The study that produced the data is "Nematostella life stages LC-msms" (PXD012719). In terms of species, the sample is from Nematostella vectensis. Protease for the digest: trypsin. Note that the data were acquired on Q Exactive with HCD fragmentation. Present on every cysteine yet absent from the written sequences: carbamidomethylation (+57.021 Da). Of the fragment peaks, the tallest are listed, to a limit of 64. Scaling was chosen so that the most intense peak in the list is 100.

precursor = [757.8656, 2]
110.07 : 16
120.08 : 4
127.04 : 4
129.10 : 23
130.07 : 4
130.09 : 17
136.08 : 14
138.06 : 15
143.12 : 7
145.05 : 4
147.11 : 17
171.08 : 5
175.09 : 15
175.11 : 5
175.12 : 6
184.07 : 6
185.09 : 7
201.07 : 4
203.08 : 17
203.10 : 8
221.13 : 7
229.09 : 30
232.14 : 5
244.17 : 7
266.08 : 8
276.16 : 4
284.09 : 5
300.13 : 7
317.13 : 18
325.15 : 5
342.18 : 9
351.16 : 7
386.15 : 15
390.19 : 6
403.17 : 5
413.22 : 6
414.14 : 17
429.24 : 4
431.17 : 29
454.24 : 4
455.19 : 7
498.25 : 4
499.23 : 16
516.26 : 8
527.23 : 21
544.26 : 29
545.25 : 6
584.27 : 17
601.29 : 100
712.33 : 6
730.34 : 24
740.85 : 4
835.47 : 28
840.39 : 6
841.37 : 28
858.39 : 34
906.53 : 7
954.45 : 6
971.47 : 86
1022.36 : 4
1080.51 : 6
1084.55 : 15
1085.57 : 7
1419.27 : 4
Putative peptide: MANNIIQEPNNEK
Chance of being right: 99%
Other possibilities: none
Calculated mass: 1513.7195 Da
Error: -1.9 ppm
Matched intensity: 69%
Residues whose order the peaks leave open: M1-A2, P9-N10
Peak labels:
110.07 : 16 [?]
120.08 : 4 [?]
127.04 : 4 [?]
129.10 : 23 [y1-H2O]
130.07 : 4 [?]
130.09 : 17 [y1-NH3]
136.08 : 14 [?]
138.06 : 15 [?]
143.12 : 7 [?]
145.05 : 4 [?]
147.11 : 17 [y1]
171.08 : 5 [?]
175.09 : 15 [a2]
175.11 : 5 [?]
175.12 : 6 [?]
184.07 : 6 [?]
185.09 : 7 [?]
201.07 : 4 [?]
203.08 : 17 [b2]
203.10 : 8 [?]
221.13 : 7 [?]
229.09 : 30 [internal NN]
232.14 : 5 [?]
244.17 : 7 [?]
266.08 : 8 [?]
276.16 : 4 [y2]
284.09 : 5 [?]
300.13 : 7 [internal ANN]
317.13 : 18 [b3]
325.15 : 5 [?]
342.18 : 9 [internal NNI]
351.16 : 7 [?]
386.15 : 15 [?]
390.19 : 6 [y3]
403.17 : 5 [a4]
413.22 : 6 [?]
414.14 : 17 [b4-NH3]
429.24 : 4 [?]
431.17 : 29 [b4]
454.24 : 4 [?]
455.19 : 7 [internal EPNN]
498.25 : 4 [?]
499.23 : 16 [?]
516.26 : 8 [a5]
527.23 : 21 [b5-NH3]
544.26 : 29 [b5]
545.25 : 6 [?]
584.27 : 17 [y5-NH3]
601.29 : 100 [y5]
712.33 : 6 [y6-H2O]
730.34 : 24 [y6]
740.85 : 4 [?]
835.47 : 28 [?]
840.39 : 6 [y7-H2O]
841.37 : 28 [y7-NH3]
858.39 : 34 [y7]
906.53 : 7 [?]
954.45 : 6 [y8-NH3]
971.47 : 86 [y8]
1022.36 : 4 [?]
1080.51 : 6 [?]
1084.55 : 15 [y9]
1085.57 : 7 [?]
1419.27 : 4 [?]